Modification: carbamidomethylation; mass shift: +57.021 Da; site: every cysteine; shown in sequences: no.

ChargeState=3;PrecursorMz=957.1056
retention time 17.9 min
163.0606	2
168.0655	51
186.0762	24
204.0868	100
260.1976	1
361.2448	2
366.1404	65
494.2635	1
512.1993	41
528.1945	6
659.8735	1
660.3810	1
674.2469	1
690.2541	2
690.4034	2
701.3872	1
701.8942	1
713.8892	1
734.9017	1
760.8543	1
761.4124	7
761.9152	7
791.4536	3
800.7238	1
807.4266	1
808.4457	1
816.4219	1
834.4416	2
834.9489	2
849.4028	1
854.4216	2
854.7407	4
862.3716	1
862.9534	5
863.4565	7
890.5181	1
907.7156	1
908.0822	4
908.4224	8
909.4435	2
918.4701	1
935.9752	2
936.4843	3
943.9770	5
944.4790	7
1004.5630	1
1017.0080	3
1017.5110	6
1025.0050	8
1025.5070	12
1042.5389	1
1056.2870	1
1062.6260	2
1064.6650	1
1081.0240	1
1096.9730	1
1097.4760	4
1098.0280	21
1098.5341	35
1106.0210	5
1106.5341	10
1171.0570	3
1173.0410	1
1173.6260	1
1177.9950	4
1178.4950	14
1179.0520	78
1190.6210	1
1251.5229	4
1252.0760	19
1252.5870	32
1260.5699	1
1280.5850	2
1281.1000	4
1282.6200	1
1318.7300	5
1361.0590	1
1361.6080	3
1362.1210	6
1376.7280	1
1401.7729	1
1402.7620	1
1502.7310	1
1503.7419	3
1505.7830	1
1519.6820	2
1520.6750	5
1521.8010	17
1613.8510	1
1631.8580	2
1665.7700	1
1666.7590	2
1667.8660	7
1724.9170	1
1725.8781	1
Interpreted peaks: HexNAc-2H2O 168.0655, HexNAc-H2O 186.0762, HexNAc 204.0868, y2 260.1976, y3 361.2448, HexHexNAc 366.1404, HexHexNAcFuc 512.1993, Hex2HexNAc 528.1945, Y0^2 659.8735, Y0^2+i 660.3810, y6 690.4034, Y1^2 761.4124, Y1^2+i 761.9152, y7 791.4536, Y1+Fuc^2 834.4416, Y1+Fuc^2+i 834.9489, Y2^2 862.9534, Y2^2+i 863.4565, y8 890.5181, Y2+Fuc^2 935.9752, Y2+Fuc^2+i 936.4843, Y3^2 943.9770, Y3^2+i 944.4790, y9 1004.5630, Y4^2 1025.0050, Y4^2+i 1025.5070, Y5^2 1106.0210, y10-NH3 1173.6260, Y0 1318.7300, Y1 1521.8010, Y1+Fuc 1667.8660, Y2 1724.9170
What it could be: {"KWNVTSLETLK with an N-glycan of about 1550 Da, composition not settled, taking the precursor as the M+1 isotope peak": 0.90}
Measured neutral mass: 2868.295 Da

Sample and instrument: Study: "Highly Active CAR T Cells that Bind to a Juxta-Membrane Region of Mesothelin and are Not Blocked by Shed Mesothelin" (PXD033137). The sample was obtained from Homo sapiens. Sample conditions: extract: anti-MSLN affinity-purified shed MSLN, trypsin digest; fraction: fraction 5. The protease here was trypsin. Spectra were acquired on Orbitrap Fusion.